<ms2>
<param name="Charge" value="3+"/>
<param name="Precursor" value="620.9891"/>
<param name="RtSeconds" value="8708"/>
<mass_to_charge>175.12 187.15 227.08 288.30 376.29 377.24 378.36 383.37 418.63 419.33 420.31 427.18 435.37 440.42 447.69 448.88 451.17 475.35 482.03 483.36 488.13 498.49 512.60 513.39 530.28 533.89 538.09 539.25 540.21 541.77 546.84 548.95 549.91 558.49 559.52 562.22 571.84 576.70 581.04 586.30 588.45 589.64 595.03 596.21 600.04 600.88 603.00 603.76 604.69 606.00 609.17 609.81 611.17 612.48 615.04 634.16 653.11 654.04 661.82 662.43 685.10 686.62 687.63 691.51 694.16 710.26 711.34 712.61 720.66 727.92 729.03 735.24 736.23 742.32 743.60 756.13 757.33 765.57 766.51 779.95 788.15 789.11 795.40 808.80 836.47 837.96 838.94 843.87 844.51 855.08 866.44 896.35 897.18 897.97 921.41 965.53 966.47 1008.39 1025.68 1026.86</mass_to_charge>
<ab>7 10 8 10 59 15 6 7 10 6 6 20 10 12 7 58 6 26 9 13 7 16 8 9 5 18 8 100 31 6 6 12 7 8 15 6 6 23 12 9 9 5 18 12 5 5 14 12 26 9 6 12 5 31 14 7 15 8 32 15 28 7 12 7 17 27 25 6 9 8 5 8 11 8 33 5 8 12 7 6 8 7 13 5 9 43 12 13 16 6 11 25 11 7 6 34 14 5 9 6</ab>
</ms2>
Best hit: [TMT6plex]-PLVPEAEWDC[Carbamidomethyl]FLR (prob. 99%)
Modifications: a TMT 6/10/11-plex tag on the N-terminus and carbamidomethylation on C10
Error: +0.6 ppm
Backbone bonds with an ion: 7 of 12
From protein: S-adenosyl-L-methionine-dependent methyltransferases superfamily protein (PAPYR_4433, A0ABQ8UN05)
Location: 65-77
Order taken from the database: P1-V3, P4-E5, D9-C10, F11-L12
Annotation: 175.12: y1, 418.63: b6++, 435.37: y3, 448.88: y6++, 483.36: b7++, 513.39: y7++, 539.25: b3, 540.21: b3 M+1, 548.95: y8++, 615.04: precursor-H2O+++, 661.82: y10++, 710.26: y5, 836.47: b6, 843.87: b12++, 896.35: y6, 897.18: y6 M+1, 965.53: b7, 966.47: b7 M+1, 1008.39: y7-NH3

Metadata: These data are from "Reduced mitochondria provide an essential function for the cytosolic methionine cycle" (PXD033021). The origin of the sample is Paratrimastix pyriformis. Conditions of this sample: material: cells; tmt channels: differential centrifugation subcellular fractions (LOPIT). enzyme=trypsin. Recorded with CID fragmentation (instrument: Orbitrap Fusion). Fragment masses are of low resolution, good to about 0.5 m/z.